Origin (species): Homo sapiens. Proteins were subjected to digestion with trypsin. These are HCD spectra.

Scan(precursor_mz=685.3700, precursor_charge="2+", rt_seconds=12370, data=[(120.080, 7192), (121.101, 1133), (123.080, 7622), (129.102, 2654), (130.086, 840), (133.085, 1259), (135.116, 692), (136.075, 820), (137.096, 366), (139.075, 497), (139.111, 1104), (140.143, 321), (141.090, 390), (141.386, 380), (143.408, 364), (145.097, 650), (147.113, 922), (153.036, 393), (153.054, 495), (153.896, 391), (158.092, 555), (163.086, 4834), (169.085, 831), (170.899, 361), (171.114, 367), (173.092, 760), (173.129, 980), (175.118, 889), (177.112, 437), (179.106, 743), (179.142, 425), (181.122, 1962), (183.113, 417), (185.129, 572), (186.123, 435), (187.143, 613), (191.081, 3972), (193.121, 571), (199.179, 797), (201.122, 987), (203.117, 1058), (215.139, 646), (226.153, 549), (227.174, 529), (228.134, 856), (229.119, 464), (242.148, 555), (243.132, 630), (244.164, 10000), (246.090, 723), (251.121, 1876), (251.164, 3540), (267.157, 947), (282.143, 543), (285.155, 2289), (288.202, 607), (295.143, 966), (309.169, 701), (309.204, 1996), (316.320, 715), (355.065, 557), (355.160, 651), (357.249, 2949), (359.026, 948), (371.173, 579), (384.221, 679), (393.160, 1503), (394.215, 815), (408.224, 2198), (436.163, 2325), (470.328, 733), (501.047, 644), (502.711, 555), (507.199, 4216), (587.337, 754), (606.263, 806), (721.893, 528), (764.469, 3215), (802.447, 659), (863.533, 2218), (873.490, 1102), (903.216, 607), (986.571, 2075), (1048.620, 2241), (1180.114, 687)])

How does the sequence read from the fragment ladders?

Precursor m/z 685.3700 at 2+ works out to 1368.725 Da neutral mass.

y ladder as read from the C-terminus, with water plus a proton (19.018) as the base:
y1 147.113: +128.095 = K
y2 244.164: +97.051 = P
y3 357.249: +113.085 = L/I
y4 470.328: +113.079 = L/I
y6 764.469: +294.141 = perhaps F + F
y7 863.533: +99.064 = V
y9 1048.620: +185.087 = a gap that fits A + N, or G + Q (order open)
Last y -> MH+ (whole peptide): 321.11 = a stretch of undetermined residues

Stepping through the b ions from the N-terminus, beginning from a proton (1.007):
b1 191.081: +190.074 = F with the terminal +43.01
b3 436.163: +245.082 = a gap that fits M + N (order open)
b4 507.199: +71.036 = A
b5 606.263: +99.064 = V

Across the two ladders, b 191.081 to the complement of y 1048.620: 131.04 = M
Across the two ladders, b 436.163 to the complement of y 1048.620: 114.04 = N

Partial sequence: [Carbamyl]-FMNAV<294.141>LLPK. Any L could be I.

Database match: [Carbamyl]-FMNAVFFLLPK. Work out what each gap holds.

294.141 Da is FF, whose residues add up to 294.137.
The whole peptide comes to 1368.726 Da, against 1368.725 measured.

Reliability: secure
What each peak is:
147.113: y1
244.164: y2
357.249: y3
470.328: y4
309.204: y5^2+
764.469: y6
863.533: y7
1048.620: y9
191.081: b1
436.163: b3
507.199: b4
606.263: b5
129.102: y1-H2O
130.086: y1-NH3
226.153: y2-H2O
163.086: a1
171.114: internal AV
199.179: internal LL-CO
227.174: internal LL
246.090: internal MN
285.155: internal NAV
295.143: internal FF
394.215: internal VFF
408.224: internal FFL
120.080: imm F